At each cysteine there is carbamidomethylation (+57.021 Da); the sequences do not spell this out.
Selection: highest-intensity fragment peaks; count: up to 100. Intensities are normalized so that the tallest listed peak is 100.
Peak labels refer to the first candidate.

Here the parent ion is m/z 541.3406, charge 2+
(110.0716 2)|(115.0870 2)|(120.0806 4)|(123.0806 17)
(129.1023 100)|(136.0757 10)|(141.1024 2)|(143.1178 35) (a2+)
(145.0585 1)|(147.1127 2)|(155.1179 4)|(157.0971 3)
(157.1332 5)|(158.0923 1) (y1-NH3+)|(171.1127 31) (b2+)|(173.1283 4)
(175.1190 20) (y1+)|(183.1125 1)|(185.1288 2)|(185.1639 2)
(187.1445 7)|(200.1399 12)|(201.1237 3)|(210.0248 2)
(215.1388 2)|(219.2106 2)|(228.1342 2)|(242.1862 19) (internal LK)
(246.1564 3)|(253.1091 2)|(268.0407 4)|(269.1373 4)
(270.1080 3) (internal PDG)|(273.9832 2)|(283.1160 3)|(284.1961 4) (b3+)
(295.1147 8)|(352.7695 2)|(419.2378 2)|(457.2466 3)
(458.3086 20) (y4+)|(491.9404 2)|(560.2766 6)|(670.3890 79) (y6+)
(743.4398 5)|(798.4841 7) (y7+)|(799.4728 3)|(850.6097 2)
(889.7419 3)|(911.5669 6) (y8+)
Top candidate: AVLKPDGIIR
How sure: confident, 98%
Precursor error: +1.0 ppm | Intensity explained: 48% | Bond coverage: 5 of 9 | Source protein: Methylase involved in ubiquinone/menaquinone biosynthesis-like (Synpcc7942_0046, Q31S91) | Order not fixed by the main ion series: A1-V2, P5-D6, G7-I9

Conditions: Source organism: Synechococcus elongatus PCC 7942 = FACHB-805. Recorded for this sample: strain: PCC 7942; material: cells; genotype: sucrose export strain (CscB-SPS); extract: streptavidin-enriched biotinylated proteins; comparison: ManS-APEX2 bait versus parent strain without fusion. Proteins were digested with trypsin. The instrument was Q Exactive. Note that fragments of known charge are reported as if singly charged.